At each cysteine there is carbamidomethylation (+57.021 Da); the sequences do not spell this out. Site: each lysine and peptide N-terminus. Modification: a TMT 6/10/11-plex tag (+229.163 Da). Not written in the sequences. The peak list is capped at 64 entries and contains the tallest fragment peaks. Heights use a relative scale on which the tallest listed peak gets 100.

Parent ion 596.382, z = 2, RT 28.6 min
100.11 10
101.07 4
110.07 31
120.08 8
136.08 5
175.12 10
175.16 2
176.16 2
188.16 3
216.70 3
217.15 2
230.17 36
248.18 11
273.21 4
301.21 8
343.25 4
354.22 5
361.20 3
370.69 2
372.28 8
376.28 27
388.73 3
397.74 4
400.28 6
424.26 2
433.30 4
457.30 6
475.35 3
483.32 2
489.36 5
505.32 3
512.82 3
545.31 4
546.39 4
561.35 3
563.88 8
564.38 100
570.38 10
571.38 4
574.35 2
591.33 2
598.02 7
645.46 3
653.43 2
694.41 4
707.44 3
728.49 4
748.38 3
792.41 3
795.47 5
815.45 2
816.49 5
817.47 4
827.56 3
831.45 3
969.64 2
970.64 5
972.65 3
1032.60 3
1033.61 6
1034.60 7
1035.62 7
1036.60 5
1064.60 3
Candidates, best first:
1. AVM(+15.99)VAVK, strong
Chemical formula: C48[13C]8H100N10[15N]2O13S
Calculated monoisotopic mass: 1190.7463 Da
Backbone bonds with an ion: 6 of 6
Taxon: Rattus norvegicus
Observed mass: 1190.749 Da
Annotated peaks:
m/z 230.17: tag ion
m/z 273.21: a1
m/z 301.21: b1
m/z 372.28: a2
m/z 376.28: y1
m/z 400.28: b2
m/z 475.35: y2
m/z 483.32: b3-CH4SO
m/z 546.39: y3
m/z 564.38: precursor-CH4SO(2+)
m/z 645.46: y4
m/z 653.43: b5-CH4SO
m/z 816.49: b6
m/z 827.56: y6-CH4SO

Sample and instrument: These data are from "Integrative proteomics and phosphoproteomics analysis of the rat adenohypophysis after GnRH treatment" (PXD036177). The sample is from Rattus norvegicus. Recorded for this sample: material: adenohypophysis; multiplexed conditions: negative control and GnRH (gonadorelin) treated. Digest: trypsin. Mass spectrometer Q Exactive HF, fragmentation HCD.